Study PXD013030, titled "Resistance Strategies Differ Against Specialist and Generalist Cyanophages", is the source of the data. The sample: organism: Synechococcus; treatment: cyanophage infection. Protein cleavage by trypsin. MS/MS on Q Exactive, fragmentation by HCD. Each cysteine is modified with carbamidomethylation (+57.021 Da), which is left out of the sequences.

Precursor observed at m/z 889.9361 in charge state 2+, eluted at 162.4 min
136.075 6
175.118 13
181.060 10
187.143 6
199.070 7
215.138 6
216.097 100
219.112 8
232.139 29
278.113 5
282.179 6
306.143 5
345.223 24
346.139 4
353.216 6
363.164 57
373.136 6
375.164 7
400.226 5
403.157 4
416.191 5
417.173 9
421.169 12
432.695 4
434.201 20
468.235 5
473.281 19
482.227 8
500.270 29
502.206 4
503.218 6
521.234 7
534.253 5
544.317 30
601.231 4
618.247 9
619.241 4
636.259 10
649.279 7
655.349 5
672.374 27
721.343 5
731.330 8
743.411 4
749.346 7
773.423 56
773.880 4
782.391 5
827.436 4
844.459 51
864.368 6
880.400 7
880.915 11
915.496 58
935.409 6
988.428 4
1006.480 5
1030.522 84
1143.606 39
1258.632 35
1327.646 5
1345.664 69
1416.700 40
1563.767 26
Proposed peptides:
1) SQFASDLDAATQAQLGR (99%)
Modified residues: none
Monoisotopic mass: 1777.8595 Da
Mass error: -1.0 ppm
Bond coverage: 15 of 16
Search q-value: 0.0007
Peptide ends: one end was not made by the enzyme
Residues the ladder does not order: S1-Q2
Explained peaks: [(175.118, "y1"), (232.139, "y2"), (345.223, "y3"), (473.281, "y4"), (544.317, "y5"), (672.374, "y6"), (773.423, "y7"), (844.459, "y8"), (915.496, "y9"), (1030.522, "y10"), (1143.606, "y11"), (1258.632, "y12"), (1345.664, "y13"), (1416.700, "y14"), (1563.767, "y15"), (782.391, "y15²⁺"), (216.097, "b2"), (363.164, "b3"), (434.201, "b4"), (521.234, "b5"), (636.259, "b6"), (749.346, "b7"), (864.368, "b8"), (935.409, "b9"), (655.349, "y6-NH3"), (827.436, "y8-NH3"), (1327.646, "y13-H2O"), (773.880, "y15-NH3²⁺"), (199.070, "b2-NH3"), (346.139, "b3-NH3"), (416.191, "b4-H2O"), (417.173, "b4-NH3"), (503.218, "b5-H2O"), (618.247, "b6-H2O"), (731.330, "b7-H2O"), (988.428, "b10-H2O"), (219.112, "internal FA"), (306.143, "internal FAS"), (421.169, "internal FASD")]